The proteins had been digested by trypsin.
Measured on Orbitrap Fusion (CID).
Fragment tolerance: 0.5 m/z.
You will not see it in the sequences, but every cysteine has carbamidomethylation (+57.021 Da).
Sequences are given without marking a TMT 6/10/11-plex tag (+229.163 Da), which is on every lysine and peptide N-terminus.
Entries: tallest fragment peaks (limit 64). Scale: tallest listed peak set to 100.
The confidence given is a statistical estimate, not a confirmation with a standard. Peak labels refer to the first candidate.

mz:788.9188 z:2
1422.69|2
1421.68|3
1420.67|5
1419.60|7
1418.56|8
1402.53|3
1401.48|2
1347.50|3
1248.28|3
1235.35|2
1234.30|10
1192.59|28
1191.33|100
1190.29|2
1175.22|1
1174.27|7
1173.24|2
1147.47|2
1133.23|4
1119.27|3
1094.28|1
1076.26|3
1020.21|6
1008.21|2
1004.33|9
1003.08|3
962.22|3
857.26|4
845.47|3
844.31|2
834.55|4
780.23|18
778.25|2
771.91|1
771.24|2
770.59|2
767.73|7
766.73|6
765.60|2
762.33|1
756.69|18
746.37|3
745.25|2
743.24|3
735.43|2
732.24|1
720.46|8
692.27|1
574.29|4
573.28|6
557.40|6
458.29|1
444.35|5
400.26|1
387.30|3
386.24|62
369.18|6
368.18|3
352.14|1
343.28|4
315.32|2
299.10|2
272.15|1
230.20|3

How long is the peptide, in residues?
Residue count: 11.

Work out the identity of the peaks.
y3 (386.24) | y6 (743.24) | y7 (857.26) | y10 (1234.30) | b1 (343.28) | b2 (444.35) | b3 (557.40) | b4 (720.46) | b5 (834.55) | b8 (1191.33) | b10 (1402.53) | y3-H2O (368.18) | y3-NH3 (369.18) | p-H2O++ (780.23) | y3 iso1 (387.30) | y10 iso1 (1235.35)

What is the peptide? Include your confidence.
LTLYNQNDPNR (prob. 99%)

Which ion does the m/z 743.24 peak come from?
That peak, m/z 743.24, is y6: the last 6 residues (QNDPNR), charge 1+.

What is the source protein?
Endothelin receptor type B (EDNRB, P24530), residues 347 to 357.